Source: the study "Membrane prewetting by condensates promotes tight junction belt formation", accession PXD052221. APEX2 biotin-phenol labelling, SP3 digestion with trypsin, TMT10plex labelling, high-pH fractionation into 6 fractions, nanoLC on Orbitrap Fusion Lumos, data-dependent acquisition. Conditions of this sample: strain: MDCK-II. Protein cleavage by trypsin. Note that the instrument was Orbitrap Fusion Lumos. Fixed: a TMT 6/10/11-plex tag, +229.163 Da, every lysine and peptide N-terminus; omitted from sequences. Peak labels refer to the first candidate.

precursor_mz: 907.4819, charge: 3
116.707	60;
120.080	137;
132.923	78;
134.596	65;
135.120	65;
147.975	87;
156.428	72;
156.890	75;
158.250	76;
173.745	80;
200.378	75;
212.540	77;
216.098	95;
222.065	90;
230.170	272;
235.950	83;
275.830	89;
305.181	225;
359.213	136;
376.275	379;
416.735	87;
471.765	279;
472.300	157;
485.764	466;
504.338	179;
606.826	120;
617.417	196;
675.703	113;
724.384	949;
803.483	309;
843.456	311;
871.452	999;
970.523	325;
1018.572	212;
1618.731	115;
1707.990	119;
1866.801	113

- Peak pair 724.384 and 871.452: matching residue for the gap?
  Taking the difference yields 147.068, in agreement with phenylalanine (F), residue mass 147.068.

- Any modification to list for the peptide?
  Negative.

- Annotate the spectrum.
  - b5, 871.452
- b4, 724.384
- b6^2, 485.764
- y1, 376.275
- b6, 970.523
- a5, 843.456
- y5, 803.483
- whole tag, 230.170
- b3^2, 305.181
- y7, 1018.572
- y3, 617.417
- y2, 504.338
- b2, 472.300
- Imm-F, 120.080
- b1, 359.213
- b8^2, 606.826
- int NT, 216.098

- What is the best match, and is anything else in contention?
  EIHDFVLEQFNTSQGELQK
Probability correct: 0.99